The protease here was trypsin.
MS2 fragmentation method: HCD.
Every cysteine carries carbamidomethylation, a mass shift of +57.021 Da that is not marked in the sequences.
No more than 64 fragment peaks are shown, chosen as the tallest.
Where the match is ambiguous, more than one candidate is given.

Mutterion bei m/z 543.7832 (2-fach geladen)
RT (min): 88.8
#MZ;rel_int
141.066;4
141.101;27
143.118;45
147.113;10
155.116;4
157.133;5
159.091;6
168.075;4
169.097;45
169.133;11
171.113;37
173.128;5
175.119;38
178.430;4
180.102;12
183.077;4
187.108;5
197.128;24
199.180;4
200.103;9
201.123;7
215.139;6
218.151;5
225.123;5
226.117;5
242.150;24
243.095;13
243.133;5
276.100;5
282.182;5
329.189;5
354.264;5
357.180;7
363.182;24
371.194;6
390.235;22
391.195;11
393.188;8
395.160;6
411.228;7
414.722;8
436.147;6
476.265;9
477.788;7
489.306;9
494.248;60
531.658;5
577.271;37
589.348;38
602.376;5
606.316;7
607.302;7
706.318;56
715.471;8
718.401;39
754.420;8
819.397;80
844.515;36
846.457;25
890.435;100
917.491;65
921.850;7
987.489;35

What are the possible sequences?
VPALEWSER
Probability: 0.99

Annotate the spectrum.
int PA-CO 141.101, immonium W 159.091, int PA 169.097, a2 169.133, y1 175.119, b2 197.128, int LE-CO 215.139, int LE-H2O 225.123, int LE 243.133, int PAL 282.182, y3 391.195, y8 2+ 494.248, y4 577.271, y5 706.318, y6 819.397, y7 890.435, y8 987.489
Probably mixed in: AVAQELIGMR [z=2] - b2 171.113, b3 242.150, y3 363.182, y4 476.265, y5 589.348, y8 917.491